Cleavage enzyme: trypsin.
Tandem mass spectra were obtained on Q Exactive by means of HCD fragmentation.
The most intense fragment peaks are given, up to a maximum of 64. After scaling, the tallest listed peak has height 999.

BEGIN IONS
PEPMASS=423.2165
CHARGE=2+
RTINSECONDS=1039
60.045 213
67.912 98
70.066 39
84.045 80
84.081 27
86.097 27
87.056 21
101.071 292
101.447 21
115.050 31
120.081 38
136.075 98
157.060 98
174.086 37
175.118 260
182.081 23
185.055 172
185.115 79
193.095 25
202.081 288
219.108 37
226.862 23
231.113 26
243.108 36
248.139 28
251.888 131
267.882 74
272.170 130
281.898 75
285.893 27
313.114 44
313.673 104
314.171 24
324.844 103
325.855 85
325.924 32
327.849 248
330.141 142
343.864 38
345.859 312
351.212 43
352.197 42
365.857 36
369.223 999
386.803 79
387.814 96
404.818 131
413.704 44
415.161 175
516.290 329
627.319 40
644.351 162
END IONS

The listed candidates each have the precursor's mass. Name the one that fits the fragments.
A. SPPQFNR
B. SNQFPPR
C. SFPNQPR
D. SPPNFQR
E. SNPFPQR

Answer: B

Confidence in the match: 0.99
Labelled peaks:
y1	175.118
y2	272.170
y3	369.223
y4	516.290
y5	644.351
b2	202.081
b3	330.141
y3-18	351.212
y3-17	352.197
y5-17	627.319
b2-17	185.055
b3-17	313.114
a1	60.045
a2	174.086
int NQ	243.108
P immonium	70.066
Q-17 immonium	84.045
N immonium	87.056
Q immonium	101.071
F immonium	120.081